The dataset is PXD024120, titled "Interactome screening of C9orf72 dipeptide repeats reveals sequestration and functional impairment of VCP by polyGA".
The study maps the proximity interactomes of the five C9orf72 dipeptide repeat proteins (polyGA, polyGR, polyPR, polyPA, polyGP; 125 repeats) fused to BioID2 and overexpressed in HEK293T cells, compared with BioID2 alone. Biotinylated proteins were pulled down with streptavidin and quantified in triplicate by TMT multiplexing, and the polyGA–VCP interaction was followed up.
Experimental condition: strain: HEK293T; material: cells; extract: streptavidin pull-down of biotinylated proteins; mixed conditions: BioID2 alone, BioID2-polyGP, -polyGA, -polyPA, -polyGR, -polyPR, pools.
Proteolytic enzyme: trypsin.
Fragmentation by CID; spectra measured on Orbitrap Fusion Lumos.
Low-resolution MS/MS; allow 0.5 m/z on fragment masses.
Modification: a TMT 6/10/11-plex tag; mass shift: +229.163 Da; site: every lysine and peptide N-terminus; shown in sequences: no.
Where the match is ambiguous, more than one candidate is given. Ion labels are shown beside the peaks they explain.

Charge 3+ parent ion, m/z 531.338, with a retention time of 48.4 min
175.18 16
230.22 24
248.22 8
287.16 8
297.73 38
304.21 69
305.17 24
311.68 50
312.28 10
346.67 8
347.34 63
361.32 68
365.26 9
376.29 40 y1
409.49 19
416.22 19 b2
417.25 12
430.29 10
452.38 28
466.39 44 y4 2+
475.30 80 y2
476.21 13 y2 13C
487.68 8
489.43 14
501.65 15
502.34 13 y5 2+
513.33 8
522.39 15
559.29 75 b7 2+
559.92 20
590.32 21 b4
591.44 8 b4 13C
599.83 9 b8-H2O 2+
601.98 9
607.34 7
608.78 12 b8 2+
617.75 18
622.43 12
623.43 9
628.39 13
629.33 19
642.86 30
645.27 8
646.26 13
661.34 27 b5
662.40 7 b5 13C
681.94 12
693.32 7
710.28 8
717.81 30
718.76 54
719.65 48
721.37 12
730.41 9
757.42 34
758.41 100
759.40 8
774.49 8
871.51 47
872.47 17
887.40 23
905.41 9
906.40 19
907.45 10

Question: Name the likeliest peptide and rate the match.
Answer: DASSAVKVK
Assignment confidence: confident, 99%

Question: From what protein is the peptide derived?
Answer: TAR DNA-binding protein 43 (TARDBP, Q13148), residues 89 to 97.